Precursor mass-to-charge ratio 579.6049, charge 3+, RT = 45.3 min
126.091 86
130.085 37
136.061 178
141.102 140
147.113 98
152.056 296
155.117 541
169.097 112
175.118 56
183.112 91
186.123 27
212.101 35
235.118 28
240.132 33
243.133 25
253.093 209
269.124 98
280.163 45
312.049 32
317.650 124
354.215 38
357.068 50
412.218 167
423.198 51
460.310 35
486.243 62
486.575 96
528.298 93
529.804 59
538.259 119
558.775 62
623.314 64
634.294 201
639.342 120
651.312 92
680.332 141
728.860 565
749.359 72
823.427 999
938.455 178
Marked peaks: 175.118 is y1 +R, 639.342 is y5, 823.427 is y7 +PS, 412.218 is y7++, 938.455 is y8 +D, 538.259 is y9++ +H, 623.314 is y11++ +GL, 680.332 is y12++ +N, 728.860 is y13++ +P, 486.243 is y13+++, 183.112 is b2-H3PO4, 280.163 is b3-H3PO4, 253.093 is a2, 212.101 is int PN, 269.124 is int PNG, 423.198 is int GLHD, 634.294 is int PNGLHD, 486.575 is y13+++ isotope
Best hit: S(ph)IPNGLHDPSSTYIR
Confidence: confident, 99%
Modifications: phosphorylation on S1
Chemical formula: C72H114N21O27P
Precursor mass error: -0.1 ppm
Intensity explained: 59%
Bonds covered: 8 of 14
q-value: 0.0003
Protein's organism: Homo sapiens

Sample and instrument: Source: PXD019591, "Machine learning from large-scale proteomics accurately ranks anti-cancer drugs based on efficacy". This sample is of Homo sapiens origin. The sample: material: cancer cell line. Peptides were produced with trypsin as the protease. The instrument was Q Exactive Plus.